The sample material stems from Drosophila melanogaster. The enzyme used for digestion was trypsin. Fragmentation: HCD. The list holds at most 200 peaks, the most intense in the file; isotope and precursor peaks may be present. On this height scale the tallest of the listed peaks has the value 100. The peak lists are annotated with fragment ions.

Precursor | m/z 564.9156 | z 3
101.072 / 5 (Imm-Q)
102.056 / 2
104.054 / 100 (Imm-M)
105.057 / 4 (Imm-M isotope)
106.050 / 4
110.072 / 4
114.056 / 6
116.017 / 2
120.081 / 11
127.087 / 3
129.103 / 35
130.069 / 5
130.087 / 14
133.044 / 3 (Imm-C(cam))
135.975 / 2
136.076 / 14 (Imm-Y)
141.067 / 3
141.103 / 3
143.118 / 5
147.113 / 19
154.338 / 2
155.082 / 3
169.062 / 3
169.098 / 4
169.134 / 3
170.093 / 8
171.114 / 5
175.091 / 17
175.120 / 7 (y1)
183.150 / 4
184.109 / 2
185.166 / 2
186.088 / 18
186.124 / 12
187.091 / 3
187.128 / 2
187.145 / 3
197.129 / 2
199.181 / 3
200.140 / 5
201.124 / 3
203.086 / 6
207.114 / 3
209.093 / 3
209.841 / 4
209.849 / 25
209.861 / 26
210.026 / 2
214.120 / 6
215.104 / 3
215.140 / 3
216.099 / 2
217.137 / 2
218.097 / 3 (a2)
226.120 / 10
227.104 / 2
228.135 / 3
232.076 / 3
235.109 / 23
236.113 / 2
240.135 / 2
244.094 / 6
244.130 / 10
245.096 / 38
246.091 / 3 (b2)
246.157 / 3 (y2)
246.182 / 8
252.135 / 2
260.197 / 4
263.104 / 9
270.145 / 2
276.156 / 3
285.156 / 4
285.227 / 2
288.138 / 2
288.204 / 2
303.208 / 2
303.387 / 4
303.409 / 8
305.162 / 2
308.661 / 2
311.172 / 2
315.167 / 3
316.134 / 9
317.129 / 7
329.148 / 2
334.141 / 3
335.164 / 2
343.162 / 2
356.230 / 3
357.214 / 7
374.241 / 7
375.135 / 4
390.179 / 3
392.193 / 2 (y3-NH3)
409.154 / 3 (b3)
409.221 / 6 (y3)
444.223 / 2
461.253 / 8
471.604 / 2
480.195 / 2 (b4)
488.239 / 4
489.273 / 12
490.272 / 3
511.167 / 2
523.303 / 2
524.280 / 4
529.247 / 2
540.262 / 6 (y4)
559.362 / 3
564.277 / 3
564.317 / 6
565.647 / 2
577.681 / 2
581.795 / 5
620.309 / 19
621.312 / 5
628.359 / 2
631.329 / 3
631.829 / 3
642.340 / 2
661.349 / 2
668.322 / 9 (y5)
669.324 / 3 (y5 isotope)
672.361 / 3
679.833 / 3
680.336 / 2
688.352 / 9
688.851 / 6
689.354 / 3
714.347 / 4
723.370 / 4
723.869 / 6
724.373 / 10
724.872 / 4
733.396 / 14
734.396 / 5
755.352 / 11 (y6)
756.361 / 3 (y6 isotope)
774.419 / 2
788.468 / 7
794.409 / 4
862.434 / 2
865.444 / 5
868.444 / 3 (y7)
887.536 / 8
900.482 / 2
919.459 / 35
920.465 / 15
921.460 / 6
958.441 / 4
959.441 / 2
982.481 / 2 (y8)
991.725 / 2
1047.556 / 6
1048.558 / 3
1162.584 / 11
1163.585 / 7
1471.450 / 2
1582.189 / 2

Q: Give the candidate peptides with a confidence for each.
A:
1. NMYAC(cam)ANLSQMYAR - very high